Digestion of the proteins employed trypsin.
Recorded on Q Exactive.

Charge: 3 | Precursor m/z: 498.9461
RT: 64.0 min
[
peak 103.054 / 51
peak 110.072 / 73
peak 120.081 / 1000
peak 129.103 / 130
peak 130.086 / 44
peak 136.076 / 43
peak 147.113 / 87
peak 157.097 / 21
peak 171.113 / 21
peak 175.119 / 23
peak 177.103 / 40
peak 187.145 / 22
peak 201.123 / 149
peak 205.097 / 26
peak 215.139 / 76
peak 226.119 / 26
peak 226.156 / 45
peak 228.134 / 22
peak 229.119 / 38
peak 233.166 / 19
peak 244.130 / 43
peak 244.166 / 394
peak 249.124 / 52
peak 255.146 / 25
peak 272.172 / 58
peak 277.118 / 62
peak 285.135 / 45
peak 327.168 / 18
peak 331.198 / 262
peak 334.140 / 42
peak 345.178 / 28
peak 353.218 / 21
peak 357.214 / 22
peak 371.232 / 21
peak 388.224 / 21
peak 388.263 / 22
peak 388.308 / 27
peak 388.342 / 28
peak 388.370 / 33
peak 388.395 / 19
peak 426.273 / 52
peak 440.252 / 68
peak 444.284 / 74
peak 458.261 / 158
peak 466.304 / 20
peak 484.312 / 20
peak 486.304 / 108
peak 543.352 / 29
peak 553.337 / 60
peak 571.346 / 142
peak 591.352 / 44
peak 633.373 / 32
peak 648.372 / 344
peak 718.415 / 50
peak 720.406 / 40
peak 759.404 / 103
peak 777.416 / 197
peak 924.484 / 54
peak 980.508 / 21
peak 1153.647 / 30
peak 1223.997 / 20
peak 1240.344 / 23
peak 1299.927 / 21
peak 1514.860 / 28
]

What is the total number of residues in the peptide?
Its length is 13 residues.

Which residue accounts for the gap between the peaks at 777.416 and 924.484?
For a gap of 147.068, the match is phenylalanine (F), with residue mass 147.068.

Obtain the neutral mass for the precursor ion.
Mass (neutral) 1493.816 Da, computed as (m/z − 1.00728) × 3.

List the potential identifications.
DKTLIFEGFLSPK
Probability: 0.99
Close rivals: none

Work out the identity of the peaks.
120.081 immonium F, 129.103 y1-H2O, 130.086 y1-NH3, 147.113 y1, 157.097 y3-H2O++, 177.103 int. GF-CO, 187.145 int. TL-CO, 201.123 int. LS, 205.097 int. GF, 215.139 int. TL, 226.119 b2-H2O, 226.156 y2-H2O, 244.130 b2, 244.166 y2, 249.124 int. FE-CO, 277.118 int. FE, 327.168 b3-H2O, 331.198 y3, 334.140 int. FEG, 345.178 b3, 426.273 y4-H2O, 440.252 b4-H2O, 444.284 y4, 458.261 b4, 543.352 a5, 553.337 b5-H2O, 571.346 b5, 591.352 y5, 648.372 y6, 718.415 b6, 759.404 y7-H2O, 777.416 y7, 924.484 y8

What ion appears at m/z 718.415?
m/z 718.415 is assigned as b6, that is, the first 6 residues (DKTLIF), charge 1+.

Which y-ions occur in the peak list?
y1, y2, y3, y4, y5, y6, y7 and y8.